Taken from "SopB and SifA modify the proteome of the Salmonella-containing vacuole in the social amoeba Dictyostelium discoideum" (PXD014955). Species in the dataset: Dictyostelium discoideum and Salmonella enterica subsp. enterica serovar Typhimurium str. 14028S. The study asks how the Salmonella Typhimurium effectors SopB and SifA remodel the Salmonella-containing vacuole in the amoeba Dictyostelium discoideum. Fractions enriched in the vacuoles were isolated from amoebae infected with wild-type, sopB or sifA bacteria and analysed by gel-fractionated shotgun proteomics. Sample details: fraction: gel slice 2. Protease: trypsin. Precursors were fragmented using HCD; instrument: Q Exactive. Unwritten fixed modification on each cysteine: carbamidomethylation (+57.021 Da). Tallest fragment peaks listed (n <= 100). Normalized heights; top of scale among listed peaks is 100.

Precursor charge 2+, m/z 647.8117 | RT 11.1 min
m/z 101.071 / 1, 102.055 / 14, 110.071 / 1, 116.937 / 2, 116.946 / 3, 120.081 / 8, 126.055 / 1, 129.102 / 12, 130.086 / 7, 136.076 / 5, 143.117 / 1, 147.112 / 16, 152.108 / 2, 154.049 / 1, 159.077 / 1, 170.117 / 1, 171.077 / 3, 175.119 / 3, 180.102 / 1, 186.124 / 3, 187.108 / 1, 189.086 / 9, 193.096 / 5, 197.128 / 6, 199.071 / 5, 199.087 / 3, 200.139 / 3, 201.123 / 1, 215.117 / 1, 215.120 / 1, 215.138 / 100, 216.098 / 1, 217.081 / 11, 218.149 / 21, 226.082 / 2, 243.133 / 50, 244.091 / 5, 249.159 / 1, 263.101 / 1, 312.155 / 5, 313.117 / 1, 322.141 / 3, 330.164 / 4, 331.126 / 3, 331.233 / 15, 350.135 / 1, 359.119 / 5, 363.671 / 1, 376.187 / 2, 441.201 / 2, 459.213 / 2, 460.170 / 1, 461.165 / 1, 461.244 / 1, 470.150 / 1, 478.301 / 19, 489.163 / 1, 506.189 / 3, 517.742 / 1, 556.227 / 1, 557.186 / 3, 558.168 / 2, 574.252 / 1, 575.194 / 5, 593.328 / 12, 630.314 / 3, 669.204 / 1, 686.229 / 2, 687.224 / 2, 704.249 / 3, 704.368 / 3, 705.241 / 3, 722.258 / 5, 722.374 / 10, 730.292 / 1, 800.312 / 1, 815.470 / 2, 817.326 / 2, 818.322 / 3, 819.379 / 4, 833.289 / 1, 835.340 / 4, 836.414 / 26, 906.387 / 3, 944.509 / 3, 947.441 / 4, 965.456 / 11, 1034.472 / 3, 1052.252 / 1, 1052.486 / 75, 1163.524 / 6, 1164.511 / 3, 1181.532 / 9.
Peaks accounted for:
mz,ion
147.112,y1
218.149,y2
331.233,y3
478.301,y4
593.328,y5
722.374,y6
836.414,y7
965.456,y8
1052.486,y9
1181.532,y10
243.133,b2
330.164,b3
459.213,b4
817.326,b7
129.102,y1-H2O
130.086,y1-NH3
200.139,y2-H2O
201.123,y2-NH3
819.379,y7-NH3
947.441,y8-H2O
1034.472,y9-H2O
517.742,y9-H2O(2+)
1163.524,y10-H2O
1164.511,y10-NH3
312.155,b3-H2O
441.201,b4-H2O
556.227,b5-NH3
215.138,a2
189.086,int. ES-CO
199.071,int. ES-H2O
216.098,int. EN-CO
217.081,int. ES
226.082,int. EN-H2O
244.091,int. EN
263.101,int. DF
331.126,int. SEN
359.119,int. NED
376.187,int. DFL
460.170,int. ESEN
506.189,int. NEDF
102.055,E immonium
120.081,F immonium
Candidate peptides:
* LESENEDFLAK: very strong
Mods: none
Theoretical neutral mass: 1293.6089 Da
Intensity explained: 82%
Cleavages seen: 10 of 10
Protein: Myosin-2 heavy chain (mhcA, P08799)
Location: 1788-1798
Neutral mass: 1293.609 Da
Residues the ladder does not order: none